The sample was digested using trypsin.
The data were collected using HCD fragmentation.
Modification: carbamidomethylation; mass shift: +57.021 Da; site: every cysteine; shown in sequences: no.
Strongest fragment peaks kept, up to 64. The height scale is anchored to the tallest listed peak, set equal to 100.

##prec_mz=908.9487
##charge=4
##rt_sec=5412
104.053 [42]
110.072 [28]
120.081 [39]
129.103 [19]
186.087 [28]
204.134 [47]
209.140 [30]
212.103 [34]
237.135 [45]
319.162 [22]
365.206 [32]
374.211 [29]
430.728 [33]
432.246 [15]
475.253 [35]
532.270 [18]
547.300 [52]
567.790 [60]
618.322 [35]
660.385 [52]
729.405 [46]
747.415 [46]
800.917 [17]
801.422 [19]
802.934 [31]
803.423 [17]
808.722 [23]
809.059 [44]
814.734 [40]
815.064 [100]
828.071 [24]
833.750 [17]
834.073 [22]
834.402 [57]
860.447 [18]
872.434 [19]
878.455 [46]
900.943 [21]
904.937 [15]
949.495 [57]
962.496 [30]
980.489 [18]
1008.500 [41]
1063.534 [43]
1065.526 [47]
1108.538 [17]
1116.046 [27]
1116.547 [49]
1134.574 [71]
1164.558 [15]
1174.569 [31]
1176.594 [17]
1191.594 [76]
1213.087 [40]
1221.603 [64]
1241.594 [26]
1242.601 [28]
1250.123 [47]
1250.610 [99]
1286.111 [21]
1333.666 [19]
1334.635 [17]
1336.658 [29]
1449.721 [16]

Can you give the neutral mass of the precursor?
The m/z less the proton mass (1.00728), all multiplied by 4, is 3631.766 Da.

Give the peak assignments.
204.134	y2 +GK
319.162	y3 +D
432.246	y4 +L
618.322	y5 +W
834.402	y7 +TD
962.496	y8 +K
1336.658	y11 +CTI
1008.500	y17++
1065.526	y18++ +N
1116.046	y19++ +T
1221.603	y21++ +PN
814.734	y21+++
237.135	b2 +HV
547.300	b6
660.385	b7 +L
747.415	b8 +S
374.211	b8++
878.455	b9 +M
949.495	b10 +A
475.253	b10++
1063.534	b11 +N
532.270	b11++
1134.574	b12 +A
567.790	b12++
1191.594	b13 +G
129.103	y1-H2O
1164.558	y20-NH3++
1213.087	y21-NH3++
1241.594	y22-NH3++
729.405	b8-H2O
365.206	b8-H2O++
860.447	b9-H2O
430.728	b9-H2O++
1174.569	b13-NH3
209.140	a2
186.087	int(AN)
212.103	int(PN)
104.053	imm(M)
110.072	imm(H)
120.081	imm(F)
815.064	y21+++ M+1
1116.547	y19++ M+1

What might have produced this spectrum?
* HVGPGVLSMANAGPNTNGSQFFICTIKTDWLDGK (confidence 0.99)

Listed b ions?
b2, b6, b7, b8, b9, b10, b11, b12 and b13.

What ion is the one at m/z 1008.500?
m/z 1008.500 = y17++; the last 17 residues (GSQFFICTIKTDWLDGK), charge 2+.

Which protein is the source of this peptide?
Peptidyl-prolyl cis-trans isomerase F, mitochondrial (PPIF, P30405), residues 134 to 167.

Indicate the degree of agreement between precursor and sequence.
With a calculated m/z of 908.9461, the error comes to +2.9 ppm.